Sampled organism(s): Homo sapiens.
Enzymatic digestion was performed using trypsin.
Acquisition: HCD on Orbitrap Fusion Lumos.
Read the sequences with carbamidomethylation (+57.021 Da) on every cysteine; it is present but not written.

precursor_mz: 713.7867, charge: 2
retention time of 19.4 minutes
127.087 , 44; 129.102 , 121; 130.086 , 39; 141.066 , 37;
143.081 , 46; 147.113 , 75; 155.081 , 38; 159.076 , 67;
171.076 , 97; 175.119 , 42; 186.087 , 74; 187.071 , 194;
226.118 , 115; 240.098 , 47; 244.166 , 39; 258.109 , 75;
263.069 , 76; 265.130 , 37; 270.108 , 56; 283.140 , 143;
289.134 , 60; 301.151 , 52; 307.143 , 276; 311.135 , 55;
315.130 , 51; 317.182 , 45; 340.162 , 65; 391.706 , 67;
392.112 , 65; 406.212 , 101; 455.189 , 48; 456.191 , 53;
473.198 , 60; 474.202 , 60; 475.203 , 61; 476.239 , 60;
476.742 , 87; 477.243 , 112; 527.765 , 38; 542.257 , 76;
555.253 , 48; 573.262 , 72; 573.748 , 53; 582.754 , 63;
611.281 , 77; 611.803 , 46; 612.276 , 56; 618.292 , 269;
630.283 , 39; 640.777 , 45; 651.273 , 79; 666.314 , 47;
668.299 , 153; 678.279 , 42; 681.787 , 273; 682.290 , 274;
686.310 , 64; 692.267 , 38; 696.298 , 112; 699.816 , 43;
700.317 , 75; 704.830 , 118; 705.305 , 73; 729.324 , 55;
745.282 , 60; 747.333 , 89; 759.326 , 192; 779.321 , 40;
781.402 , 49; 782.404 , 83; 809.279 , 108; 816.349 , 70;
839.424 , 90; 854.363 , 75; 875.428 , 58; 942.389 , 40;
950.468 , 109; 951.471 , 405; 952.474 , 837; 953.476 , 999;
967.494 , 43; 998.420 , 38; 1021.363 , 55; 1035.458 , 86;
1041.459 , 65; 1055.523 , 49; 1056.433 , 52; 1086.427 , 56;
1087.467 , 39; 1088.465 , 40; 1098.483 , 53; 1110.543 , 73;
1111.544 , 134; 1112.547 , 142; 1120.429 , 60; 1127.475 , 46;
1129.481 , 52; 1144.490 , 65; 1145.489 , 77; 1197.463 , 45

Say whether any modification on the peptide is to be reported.
Yes. Modification list: oxidation on M1.

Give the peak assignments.
307.143 = y(2)+ | 682.290 = precursor-CH4SO++ isotope | 681.787 = precursor-CH4SO++ | 618.292 = y(5)+ | 129.102 = y(1)-H2O+ | 809.279 = b(6)+ | 406.212 = y(3)+ | 747.333 = y(6)+ | 1035.458 = y(8)+ | 263.069 = b(2)+ | 147.113 = y(1)+ | 392.112 = b(3)+ | 582.754 = y(9)++ | 745.282 = b(6)-CH4SO+ | 1120.429 = b(9)+ | 289.134 = y(2)-H2O+ | 875.428 = y(7)+ | 729.324 = y(6)-H2O+ | 1021.363 = b(8)+ | 573.748 = y(9)-H2O++ | 1056.433 = b(9)-CH4SO+ | 130.086 = y(1)-NH3+

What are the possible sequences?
{"M(ox)DECKEPDVCK": 0.99}

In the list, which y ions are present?
y1, y2, y3, y5, y6, y7, y8 and y9.

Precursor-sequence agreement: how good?
The calculated m/z equals 713.7860; accordingly, the error equals +1.0 ppm.